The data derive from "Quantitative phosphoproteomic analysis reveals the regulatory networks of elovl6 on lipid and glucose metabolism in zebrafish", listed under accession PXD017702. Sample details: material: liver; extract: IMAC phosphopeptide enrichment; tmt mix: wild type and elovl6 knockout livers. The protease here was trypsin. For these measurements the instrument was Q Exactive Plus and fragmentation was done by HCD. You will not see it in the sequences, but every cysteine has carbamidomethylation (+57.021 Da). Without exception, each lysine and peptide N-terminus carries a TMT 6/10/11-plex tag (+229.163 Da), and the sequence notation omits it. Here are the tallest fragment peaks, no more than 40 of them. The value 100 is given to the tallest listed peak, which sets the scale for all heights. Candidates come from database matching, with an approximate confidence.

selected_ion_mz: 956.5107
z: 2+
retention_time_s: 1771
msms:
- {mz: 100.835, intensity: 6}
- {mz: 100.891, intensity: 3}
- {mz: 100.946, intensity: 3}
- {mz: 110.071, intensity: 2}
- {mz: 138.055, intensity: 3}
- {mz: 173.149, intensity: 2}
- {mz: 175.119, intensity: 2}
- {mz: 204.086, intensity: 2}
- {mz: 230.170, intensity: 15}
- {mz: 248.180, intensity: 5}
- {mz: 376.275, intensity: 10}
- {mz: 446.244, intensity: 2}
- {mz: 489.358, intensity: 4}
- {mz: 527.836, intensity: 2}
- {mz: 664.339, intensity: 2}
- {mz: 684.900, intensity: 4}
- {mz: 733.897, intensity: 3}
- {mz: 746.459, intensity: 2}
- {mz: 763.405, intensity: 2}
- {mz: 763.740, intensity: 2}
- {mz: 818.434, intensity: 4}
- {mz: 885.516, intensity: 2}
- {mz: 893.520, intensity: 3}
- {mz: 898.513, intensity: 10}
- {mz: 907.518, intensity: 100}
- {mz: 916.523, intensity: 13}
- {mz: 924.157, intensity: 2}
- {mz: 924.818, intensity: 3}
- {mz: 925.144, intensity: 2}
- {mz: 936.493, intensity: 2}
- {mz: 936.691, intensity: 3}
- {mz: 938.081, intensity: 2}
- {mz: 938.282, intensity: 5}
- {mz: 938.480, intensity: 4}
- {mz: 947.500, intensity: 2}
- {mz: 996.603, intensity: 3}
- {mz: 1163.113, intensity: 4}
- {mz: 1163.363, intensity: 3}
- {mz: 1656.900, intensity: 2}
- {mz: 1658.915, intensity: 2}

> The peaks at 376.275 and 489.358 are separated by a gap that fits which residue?
Taking the difference yields 113.083, in agreement with leucine or isoleucine (L/I), residue mass 113.084.

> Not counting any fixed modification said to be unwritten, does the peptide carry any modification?
Yes - phosphorylation on S5.

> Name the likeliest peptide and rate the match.
TDRFS(ph)HIQEIK
Confidence: very strong

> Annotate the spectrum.
376.275: y1, 489.358: y2, 746.459: y4, 996.603: y6, 446.244: b2, 684.900: y9-H3PO4²⁺, 818.434: b5-H3PO4, 907.518: precursor-H3PO4²⁺, 947.500: precursor-H2O²⁺, 110.071: H immonium, 230.170: cleaved tag